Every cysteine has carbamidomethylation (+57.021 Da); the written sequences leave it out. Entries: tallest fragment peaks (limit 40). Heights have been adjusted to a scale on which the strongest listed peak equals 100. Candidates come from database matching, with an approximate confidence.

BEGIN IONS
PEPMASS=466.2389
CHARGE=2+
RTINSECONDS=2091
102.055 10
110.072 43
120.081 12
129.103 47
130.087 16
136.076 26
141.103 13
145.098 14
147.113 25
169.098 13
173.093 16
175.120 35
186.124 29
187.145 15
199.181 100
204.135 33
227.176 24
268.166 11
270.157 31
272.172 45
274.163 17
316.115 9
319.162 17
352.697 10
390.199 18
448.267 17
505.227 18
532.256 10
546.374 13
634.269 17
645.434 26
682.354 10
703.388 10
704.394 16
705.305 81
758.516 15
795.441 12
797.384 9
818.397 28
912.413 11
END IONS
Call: LLAEDADGK - 0.99
Matched intensity: 51%; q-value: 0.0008; Neutral mass: 930.463 Da; Residues whose order the peaks leave open: none
Fragment ions: {"102.055": "imm. E", "129.103": "y1-H2O", "130.087": "y1-NH3", "147.113": "y1", "186.124": "y2-H2O", "199.181": "a2", "204.135": "y2", "227.176": "b2", "316.115": "int(AED)", "319.162": "y3", "390.199": "y4", "505.227": "y5", "634.269": "y6", "705.305": "y7", "818.397": "y8"}

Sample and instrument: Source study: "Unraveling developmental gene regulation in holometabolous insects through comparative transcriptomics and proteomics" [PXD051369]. Taxonomy: Bombyx mori. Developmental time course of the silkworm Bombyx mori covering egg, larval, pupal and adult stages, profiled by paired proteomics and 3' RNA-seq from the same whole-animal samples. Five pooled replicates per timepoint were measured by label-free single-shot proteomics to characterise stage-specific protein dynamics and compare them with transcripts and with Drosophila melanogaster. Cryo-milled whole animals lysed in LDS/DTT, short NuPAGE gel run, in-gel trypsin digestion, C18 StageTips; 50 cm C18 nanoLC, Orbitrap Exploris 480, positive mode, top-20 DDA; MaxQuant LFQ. Conditions of this sample: material: whole animal; time: pupa, day 3 post-pupation; stage: pupa. Proteins were digested with trypsin. Data were collected with HCD fragmentation on Orbitrap Exploris 480.